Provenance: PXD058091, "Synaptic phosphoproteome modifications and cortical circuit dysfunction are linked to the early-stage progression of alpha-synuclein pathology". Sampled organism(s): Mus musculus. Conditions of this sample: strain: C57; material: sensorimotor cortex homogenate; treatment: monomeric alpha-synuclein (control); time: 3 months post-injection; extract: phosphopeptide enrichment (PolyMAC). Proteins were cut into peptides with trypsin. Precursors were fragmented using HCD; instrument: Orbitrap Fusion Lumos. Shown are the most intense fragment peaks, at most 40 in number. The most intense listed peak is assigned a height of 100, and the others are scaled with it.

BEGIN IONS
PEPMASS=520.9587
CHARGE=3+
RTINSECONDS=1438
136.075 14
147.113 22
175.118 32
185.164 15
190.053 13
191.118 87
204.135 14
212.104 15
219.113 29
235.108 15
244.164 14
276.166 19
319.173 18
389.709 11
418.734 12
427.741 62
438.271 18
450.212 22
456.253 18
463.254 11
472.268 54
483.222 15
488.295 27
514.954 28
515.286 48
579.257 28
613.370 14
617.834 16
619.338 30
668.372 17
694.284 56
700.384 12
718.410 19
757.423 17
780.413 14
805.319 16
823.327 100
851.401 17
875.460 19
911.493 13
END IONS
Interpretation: QKEELSKVTSNLGK
Confidence: 0.90
Chemical formula: C66H117N19O24; Monoisotopic mass: 1559.8519 Da; Precursor error: +1.5 ppm; Backbone bonds with an ion: 4 of 13; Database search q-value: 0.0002; Organism: Mus musculus; Neutral mass: 1559.854 Da
Peak assignments:
147.113: y1
204.135: y2
619.338: y6
718.410: y7
463.254: b8-NH3 2+
514.954: precursor-H2O 3+
515.286: precursor-NH3 3+